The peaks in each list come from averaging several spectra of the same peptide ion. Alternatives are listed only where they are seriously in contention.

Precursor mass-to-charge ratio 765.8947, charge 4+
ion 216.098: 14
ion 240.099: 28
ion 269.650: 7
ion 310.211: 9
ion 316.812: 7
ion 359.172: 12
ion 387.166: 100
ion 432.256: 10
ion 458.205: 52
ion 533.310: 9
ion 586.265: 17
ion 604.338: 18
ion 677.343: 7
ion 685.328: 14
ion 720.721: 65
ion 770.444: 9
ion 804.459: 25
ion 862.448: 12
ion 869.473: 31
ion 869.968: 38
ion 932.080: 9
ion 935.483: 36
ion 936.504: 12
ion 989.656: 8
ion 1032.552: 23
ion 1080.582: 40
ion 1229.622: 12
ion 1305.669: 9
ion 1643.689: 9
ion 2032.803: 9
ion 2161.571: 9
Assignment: Q(-17.03)QFAQVTN(+0.98)PPIDPLREAHVMSLATSIGR (90%)
Modifications: cyclisation to pyroglutamate on Q1 and deamidation on N8; Elemental formula: C134H214N38O42S; Stretches of unproven order: Q1-Q2, T7-N8, P9-D12, P13-V19, S21-L22, S25-R28
Annotated peaks:
240.099 b(2)
359.172 a(3)
387.166 b(3)
432.256 y(4)
458.205 b(4)
533.310 y(5)
586.265 b(5)
604.338 y(6)
677.343 y(13)-H2O²⁺
685.328 b(6)
720.721 y(20)³⁺
804.459 y(8)
869.473 y(16)²⁺
869.968 y(16)²⁺ iso1
935.483 y(9)
1080.582 y(20)²⁺
1229.622 y(23)-NH3²⁺

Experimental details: Species of origin: Escherichia coli. For these spectra the fragmentation method was HCD.